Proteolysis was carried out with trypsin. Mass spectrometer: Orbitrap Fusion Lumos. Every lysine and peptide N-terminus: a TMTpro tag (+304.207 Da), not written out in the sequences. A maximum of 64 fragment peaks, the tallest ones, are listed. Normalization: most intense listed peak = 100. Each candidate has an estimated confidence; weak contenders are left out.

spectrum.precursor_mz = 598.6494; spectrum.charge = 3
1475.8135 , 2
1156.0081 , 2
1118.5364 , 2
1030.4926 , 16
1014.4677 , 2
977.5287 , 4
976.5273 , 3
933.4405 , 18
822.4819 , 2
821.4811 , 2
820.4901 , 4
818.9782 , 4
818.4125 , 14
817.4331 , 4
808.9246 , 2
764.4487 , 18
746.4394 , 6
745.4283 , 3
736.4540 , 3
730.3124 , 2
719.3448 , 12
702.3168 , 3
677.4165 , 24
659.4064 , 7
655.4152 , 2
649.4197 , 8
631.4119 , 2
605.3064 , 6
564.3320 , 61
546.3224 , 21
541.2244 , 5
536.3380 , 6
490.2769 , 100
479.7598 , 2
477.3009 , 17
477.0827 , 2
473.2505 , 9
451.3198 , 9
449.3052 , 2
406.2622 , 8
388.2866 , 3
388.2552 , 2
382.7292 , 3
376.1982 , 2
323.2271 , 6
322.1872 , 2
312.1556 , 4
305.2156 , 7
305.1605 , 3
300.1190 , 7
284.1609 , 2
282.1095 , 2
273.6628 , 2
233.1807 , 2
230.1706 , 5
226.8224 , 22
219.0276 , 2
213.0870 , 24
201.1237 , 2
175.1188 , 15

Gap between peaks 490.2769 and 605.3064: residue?
A gap of 115.0295 fits aspartate (D), residue mass 115.0269.

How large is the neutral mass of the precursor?
It comes to 1792.926 Da, via (m/z − 1.00728) × 3.

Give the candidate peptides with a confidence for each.
TASISPDVNDPAFR
ID confidence: secure

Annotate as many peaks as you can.
y1 (175.1188), internal-SI (201.1237), internal-PD (213.0870), internal-SPD-H2O (282.1095), internal-SPD (300.1190), y2-NH3 (305.1605), cleaved tag (305.2156), internal-PDV (312.1556), y2 (322.1872), y3-NH3 (376.1982), b1 (406.2622), a2 (449.3052), y4-NH3 (473.2505), b2 (477.3009), y4 (490.2769), a3 (536.3380), internal-PDVND (541.2244), b3-H2O (546.3224), b3 (564.3320), y5 (605.3064), a4 (649.4197), b4-H2O (659.4064), b4 (677.4165), y6-NH3 (702.3168), y6 (719.3448), a5 (736.4540), b5-H2O (746.4394), b5 (764.4487), y7 (818.4125), y8 (933.4405), b7 (976.5273), b7 M+1 (977.5287), y9 (1030.4926)

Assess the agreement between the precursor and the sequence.
Theory gives m/z 598.6499; the error is then -0.9 ppm.

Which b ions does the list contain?
b1, b2, b3, b4, b5 and b7.